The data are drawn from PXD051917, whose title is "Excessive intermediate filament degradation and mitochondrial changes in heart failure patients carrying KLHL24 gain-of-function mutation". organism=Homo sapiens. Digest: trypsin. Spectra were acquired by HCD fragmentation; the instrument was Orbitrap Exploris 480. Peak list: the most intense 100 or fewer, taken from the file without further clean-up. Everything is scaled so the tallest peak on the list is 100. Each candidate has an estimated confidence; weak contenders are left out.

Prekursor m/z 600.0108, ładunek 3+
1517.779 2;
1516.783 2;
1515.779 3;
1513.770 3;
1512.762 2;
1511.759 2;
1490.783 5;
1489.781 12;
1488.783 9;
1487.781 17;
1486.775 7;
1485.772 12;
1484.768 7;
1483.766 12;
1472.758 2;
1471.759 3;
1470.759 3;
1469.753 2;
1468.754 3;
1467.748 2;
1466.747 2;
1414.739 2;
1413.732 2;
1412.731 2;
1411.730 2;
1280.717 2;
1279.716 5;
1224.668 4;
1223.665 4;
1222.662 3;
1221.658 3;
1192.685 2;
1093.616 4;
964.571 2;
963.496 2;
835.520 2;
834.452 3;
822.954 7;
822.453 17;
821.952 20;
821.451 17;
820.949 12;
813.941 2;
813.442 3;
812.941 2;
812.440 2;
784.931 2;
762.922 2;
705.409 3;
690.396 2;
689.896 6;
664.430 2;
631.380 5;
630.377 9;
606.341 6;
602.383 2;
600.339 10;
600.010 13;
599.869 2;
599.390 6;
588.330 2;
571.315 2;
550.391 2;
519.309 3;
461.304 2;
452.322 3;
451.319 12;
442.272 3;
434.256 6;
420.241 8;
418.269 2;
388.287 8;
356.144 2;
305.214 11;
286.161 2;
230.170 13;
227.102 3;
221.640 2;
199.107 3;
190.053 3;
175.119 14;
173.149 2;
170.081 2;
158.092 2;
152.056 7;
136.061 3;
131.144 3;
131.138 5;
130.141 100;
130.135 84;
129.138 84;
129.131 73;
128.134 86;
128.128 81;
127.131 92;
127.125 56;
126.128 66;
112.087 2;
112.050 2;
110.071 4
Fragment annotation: immonium R-17 (112.087) | reporter ion (126.128) | reporter ion (127.125) | reporter ion (127.131) | reporter ion (128.128) | reporter ion (128.134) | reporter ion (129.131) | reporter ion (129.138) | reporter ion (130.135) | reporter ion (130.141) | reporter ion (131.138) | reporter ion (131.144) | y1-17 (158.092) | y1 (175.119) | whole tag (305.214) | y4(2+) (418.269) | b1 (420.241) | b2 (519.309) | b3-18 (588.330) | p(3+) (600.010) | b3 (606.341) | y9(2+) (689.896) | y9(2+)+i (690.396) | b4 (705.409) | b8(2+) (762.922) | b5 (834.452) | b6 (963.496) | y5 (964.571) | y6 (1093.616) | y7 (1192.685) | y8 (1279.716) | y8+i (1280.717)
Best match: [+304.2071]-DVSVEEEK[+304.2071]VR (confidence 99%)
Elemental formula: C65[13C]14H134N16[15N]4O26
Calculated monoisotopic mass: 1797.0129 Da
Explained intensity: 71%
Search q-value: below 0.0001
Protein match: Cytochrome b-245 chaperone 1 (CYBC1, Q9BQA9)
Protein positions: 109-118
Taxon: Homo sapiens
Precursor neutral mass: 1797.011 Da